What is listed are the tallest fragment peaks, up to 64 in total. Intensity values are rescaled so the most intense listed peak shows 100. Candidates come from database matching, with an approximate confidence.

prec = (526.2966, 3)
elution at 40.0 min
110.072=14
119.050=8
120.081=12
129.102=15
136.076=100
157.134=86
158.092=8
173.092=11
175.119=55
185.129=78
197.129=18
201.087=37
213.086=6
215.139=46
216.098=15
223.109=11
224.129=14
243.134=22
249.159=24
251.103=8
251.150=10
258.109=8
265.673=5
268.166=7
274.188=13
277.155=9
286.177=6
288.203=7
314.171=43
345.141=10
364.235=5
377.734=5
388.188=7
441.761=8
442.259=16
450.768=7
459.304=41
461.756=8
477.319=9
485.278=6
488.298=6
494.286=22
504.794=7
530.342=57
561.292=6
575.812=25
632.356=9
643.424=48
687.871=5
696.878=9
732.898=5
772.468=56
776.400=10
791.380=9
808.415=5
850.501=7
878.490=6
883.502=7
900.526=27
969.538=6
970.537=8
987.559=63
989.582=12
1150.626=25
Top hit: LAELYSQELAGKVR, very high
Formula: C70H117N19O22; Calculated mass: 1575.8621 Da; Precursor mass error: +3.7 ppm; Matched intensity: 82%; Cleavages seen: 11 of 13; Neutral mass: 1575.868 Da; Stretches of unproven order: L1-A2, G11-K12
Matched peaks: 136.076 = immonium Y; 157.134 = a(2); 158.092 = y(1)-17; 173.092 = int AE-28; 175.119 = y(1); 185.129 = b(2); 201.087 = int AE; 215.139 = int EL-28; 216.098 = int SQ; 223.109 = int YS-28; 243.134 = int EL; 249.159 = int LY-28; 251.103 = int YS; 258.109 = int QE; 265.673 = y(5)^2; 274.188 = y(2); 277.155 = int LY; 286.177 = a(3); 314.171 = b(3); 345.141 = int SQE; 377.734 = y(7)-18^2; 441.761 = y(8)-18^2; 450.768 = y(8)^2; 459.304 = y(4); 485.278 = y(9)-18^2; 494.286 = y(9)^2; 530.342 = y(5); 575.812 = y(10)^2; 632.356 = y(11)^2; 643.424 = y(6); 687.871 = y(12)-18^2; 696.878 = y(12)^2; 772.468 = y(7); 883.502 = y(8)-17; 900.526 = y(8); 969.538 = y(9)-18; 970.537 = y(9)-17; 987.559 = y(9); 1150.626 = y(10)

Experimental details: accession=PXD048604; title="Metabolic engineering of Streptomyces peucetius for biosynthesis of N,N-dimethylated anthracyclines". Sample species: Streptomyces peucetius subsp. caesius. enzyme=trypsin. MS2 spectra: HCD, acquired on Q Exactive HF.